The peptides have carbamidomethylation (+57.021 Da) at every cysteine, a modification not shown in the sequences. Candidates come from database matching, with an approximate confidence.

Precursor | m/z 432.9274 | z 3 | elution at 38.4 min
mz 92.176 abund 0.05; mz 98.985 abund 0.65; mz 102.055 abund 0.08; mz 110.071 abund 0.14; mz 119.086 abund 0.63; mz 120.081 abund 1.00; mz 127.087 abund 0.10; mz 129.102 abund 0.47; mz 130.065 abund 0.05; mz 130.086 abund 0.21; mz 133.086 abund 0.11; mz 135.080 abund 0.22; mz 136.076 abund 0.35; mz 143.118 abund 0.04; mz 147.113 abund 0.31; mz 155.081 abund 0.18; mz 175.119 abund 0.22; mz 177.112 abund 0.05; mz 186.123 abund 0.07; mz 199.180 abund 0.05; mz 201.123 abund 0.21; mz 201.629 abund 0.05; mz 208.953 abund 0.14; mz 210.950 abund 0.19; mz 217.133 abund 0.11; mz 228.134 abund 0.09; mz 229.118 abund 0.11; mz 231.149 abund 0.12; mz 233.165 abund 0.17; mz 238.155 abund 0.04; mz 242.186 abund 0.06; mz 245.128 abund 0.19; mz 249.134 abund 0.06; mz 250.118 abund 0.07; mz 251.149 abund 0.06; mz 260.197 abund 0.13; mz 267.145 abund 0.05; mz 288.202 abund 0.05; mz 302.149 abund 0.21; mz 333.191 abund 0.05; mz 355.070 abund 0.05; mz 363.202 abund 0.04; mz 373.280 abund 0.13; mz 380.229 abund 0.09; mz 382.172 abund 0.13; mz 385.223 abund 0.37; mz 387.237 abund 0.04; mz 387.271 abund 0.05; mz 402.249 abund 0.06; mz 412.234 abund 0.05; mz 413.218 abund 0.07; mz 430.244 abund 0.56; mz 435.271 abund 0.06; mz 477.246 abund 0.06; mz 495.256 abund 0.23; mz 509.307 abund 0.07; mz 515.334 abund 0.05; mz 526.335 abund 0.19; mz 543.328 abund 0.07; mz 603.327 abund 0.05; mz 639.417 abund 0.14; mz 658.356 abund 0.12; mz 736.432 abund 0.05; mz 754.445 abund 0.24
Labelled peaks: 147.113 y1 | 260.197 y2 | 373.280 y3 | 526.335 y4 | 639.417 y5 | 754.445 y6 | 186.123 b2 | 430.244 b4 | 543.328 b5 | 658.356 b6 | 129.102 y1-H2O | 130.086 y1-NH3 | 242.186 y2-H2O | 509.307 y4-NH3 | 736.432 y6-H2O | 133.086 b3-H2O^2 | 412.234 b4-H2O | 413.218 b4-NH3 | 402.249 a4 | 515.334 a5 | 302.149 int GPF | 380.229 int LH(+15.99)L | 382.172 int DLH(+15.99) | 495.256 int IDLH(+15.99) | 110.071 H immonium | 120.081 F immonium
Peptide call: KGPFIDLH(+15.99)LLK (confidence 90%)
Mods: oxidation on H8
Formula: C62H101N15O15
Calculated monoisotopic mass: 1295.7602 Da
Mass error: +0.2 ppm
Intensity explained: 49%
Cleavages seen: 8 of 10
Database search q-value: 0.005
Species: Aliivibrio salmonicida
Observed mass: 1295.760 Da
Stretches of unproven order: K1-G2, P3-F4

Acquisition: Organism: Aliivibrio salmonicida LFI1238. Recorded for this sample: strain: LFI1238; medium: minimal medium with 1% beta-chitin as sole carbon source; time: mid-exponential phase. Digestion was done with trypsin. The instrument was Q Exactive, and the fragmentation method was HCD.